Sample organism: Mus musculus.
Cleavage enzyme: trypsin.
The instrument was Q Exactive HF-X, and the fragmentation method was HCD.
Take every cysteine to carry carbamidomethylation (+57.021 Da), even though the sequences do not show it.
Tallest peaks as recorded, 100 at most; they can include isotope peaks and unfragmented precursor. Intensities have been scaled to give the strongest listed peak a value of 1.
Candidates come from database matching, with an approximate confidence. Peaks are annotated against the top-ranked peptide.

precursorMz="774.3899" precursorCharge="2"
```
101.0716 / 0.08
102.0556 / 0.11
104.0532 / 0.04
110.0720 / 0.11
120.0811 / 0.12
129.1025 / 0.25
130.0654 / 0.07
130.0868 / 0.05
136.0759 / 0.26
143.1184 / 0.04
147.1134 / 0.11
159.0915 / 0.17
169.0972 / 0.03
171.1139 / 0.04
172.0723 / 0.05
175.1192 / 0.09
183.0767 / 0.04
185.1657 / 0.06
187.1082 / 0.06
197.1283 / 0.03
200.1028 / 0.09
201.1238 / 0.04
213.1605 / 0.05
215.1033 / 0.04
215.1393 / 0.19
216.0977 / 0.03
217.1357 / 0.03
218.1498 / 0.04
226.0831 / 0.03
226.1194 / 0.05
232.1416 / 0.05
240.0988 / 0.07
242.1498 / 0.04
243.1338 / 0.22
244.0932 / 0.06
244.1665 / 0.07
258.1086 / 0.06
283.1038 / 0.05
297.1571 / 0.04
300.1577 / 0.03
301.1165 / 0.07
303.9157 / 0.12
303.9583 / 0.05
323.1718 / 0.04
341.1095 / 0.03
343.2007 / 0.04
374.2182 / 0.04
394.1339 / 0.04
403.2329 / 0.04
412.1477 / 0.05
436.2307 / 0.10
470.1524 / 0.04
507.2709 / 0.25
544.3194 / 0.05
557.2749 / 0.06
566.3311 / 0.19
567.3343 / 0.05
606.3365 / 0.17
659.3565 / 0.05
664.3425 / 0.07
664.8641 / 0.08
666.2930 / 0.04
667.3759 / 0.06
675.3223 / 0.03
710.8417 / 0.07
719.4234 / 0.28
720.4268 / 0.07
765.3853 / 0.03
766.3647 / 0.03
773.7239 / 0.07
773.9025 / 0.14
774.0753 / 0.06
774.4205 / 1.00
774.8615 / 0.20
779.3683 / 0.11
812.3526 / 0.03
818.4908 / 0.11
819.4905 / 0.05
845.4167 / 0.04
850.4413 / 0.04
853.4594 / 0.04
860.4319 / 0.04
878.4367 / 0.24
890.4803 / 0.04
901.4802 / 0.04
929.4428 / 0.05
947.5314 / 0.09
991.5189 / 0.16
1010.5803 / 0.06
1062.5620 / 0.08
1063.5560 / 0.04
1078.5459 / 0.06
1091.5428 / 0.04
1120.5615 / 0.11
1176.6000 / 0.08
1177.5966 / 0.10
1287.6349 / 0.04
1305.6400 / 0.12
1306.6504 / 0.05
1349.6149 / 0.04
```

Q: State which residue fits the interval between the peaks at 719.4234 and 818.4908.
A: Gap 99.0674: valine (V), residue mass 99.0684.

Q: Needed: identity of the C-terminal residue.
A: R = arginine.

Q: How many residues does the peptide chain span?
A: Number of residues: 14.

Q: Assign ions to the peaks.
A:
- y1, 175.1192
- y2, 232.1416
- y4, 436.2307
- y5, 507.2709
- y6, 606.3365
- y7, 719.4234
- y8, 818.4908
- y9, 947.5314
- y10, 1062.5620
- y11, 1176.6000
- y12, 1305.6400
- b2, 243.1338
- y12-H2O, 1287.6349
- a2, 215.1393
- precursor-H2O 2+, 765.3853
- imm E, 102.0556
- imm F, 120.0811
- y7 iso1, 720.4268
- y8 iso1, 819.4905
- y10 iso1, 1063.5560
- y11 iso1, 1177.5966
- y12 iso1, 1306.6504

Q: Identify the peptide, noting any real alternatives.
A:
1. IEENDEVLVAGFGR: confident, 99%

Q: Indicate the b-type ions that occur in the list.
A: b2.

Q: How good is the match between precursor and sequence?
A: The deviation from the calculated m/z of 774.3886 is +1.6 ppm.